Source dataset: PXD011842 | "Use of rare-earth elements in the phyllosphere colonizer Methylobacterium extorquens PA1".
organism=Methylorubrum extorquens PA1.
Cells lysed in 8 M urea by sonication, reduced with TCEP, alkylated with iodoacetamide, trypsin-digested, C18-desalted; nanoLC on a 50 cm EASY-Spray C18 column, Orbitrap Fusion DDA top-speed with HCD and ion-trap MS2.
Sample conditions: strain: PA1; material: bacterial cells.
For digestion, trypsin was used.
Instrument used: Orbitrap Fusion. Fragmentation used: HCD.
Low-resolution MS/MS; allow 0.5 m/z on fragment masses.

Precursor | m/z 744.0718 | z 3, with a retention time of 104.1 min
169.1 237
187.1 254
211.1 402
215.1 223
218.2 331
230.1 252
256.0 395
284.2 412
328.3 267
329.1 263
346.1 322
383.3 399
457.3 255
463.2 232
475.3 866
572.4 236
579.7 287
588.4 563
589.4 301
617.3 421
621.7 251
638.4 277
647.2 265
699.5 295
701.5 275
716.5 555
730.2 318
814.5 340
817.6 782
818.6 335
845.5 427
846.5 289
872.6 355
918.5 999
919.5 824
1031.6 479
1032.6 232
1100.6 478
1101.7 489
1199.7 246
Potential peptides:
  VGVPADVYAIDVLTTQIEQAK (prob. 0.99)
Elemental formula: C100H164N24O33 | Calculated monoisotopic mass: 2229.1893 Da | Precursor error: +1.9 ppm | Matched intensity: 49% | Cleavages seen: 11 of 20 | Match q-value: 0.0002 | Protein: CoA ester lyase (mclA, P71503) | Residues: 107-127 | Taxon: Methylorubrum extorquens | Measured neutral mass: 2229.194 Da | Order taken from the database: V1-V7, Y8-A9, I10-D11, A20-K21
Marked peaks: 218.2: y2 +AK, 346.1: y3 +Q, 475.3: y4 +E, 588.4: y5 +I, 716.5: y6 +Q, 817.6: y7 +T, 918.5: y8 +T, 1031.6: y9 +L, 638.4: b7, 872.6: b9 +YA, 1100.6: b11 +ID, 1199.7: b12 +V, 328.3: y3-H2O, 457.3: y4-H2O, 699.5: y6-NH3, 818.6: y7 isotope, 1032.6: y9 isotope